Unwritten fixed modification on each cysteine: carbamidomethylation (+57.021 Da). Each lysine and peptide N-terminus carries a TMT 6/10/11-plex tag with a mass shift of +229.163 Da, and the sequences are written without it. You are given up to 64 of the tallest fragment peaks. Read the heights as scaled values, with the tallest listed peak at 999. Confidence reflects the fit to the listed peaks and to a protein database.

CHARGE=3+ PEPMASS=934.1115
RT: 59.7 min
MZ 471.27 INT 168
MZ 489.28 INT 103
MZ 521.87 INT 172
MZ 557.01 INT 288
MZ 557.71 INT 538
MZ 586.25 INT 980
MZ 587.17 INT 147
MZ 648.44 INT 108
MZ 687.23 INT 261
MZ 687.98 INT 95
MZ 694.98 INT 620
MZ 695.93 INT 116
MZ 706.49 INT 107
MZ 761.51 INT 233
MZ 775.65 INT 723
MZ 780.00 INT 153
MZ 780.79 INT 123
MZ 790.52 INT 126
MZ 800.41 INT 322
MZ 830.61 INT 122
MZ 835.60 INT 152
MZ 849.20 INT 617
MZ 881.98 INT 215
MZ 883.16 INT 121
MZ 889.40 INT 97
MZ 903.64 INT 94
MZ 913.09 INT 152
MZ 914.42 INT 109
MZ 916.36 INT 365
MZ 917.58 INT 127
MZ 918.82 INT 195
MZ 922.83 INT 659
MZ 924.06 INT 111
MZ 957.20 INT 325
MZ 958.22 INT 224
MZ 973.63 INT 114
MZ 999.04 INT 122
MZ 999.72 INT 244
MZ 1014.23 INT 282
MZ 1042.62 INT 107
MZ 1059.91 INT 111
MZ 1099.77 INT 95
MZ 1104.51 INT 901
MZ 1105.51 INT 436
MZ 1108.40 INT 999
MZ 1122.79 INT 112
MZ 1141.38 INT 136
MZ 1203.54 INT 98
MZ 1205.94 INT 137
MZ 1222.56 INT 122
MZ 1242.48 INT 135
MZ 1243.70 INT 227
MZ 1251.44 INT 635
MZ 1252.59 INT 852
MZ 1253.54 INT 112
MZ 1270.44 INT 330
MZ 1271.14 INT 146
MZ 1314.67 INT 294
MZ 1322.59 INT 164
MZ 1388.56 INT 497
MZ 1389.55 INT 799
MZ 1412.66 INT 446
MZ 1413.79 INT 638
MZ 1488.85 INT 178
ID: QLN(deam)TIQNAEAVHFFCNYEESR
Estimated confidence: strong, 90%
Also possible: Q(deam)LNTIQNAEAVHFFCNYEESR, very weak, 5%
The fragments leave the site open.
Molecular formula: C119[13C]4H183N32[15N]O40S
Monoisotopic mass: 2799.3125 Da
Precursor mass error: +0.0 ppm
Explained intensity: 53%
Bond coverage: 12 of 20
Organism: Mus musculus
Neutral mass: 2799.313 Da
Annotated peaks (first sequence):
1108.40 → y18(2+)
586.25 → b3
1104.51 → y8
775.65 → b12(2+)
922.83 → b14(2+)
1251.44 → y9
694.98 → y10(2+)
849.20 → b13(2+)
1388.56 → y10
1412.66 → b11
1105.51 → y8 M+1
1270.44 → b19(2+)
957.20 → y7
800.41 → b5
687.23 → b4
958.22 → y7 M+1
471.27 → b2
780.00 → y12(2+)
587.17 → b3 M+1
1242.48 → b9
1059.91 → b16(2+)
648.44 → b10-18(2+)
1042.62 → b7

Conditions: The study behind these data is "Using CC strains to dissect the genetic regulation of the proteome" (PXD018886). The sample derives from Mus musculus. Recorded for this sample: material: liver; strain: Collaborative Cross inbred strains (mixed); mixed: 10 Collaborative Cross mice of both sexes plus pooled reference channel. Enzyme: trypsin. Fragment spectra were generated by CID and measured on Orbitrap Fusion Lumos. MS2 resolution: low (0.5 m/z tolerance).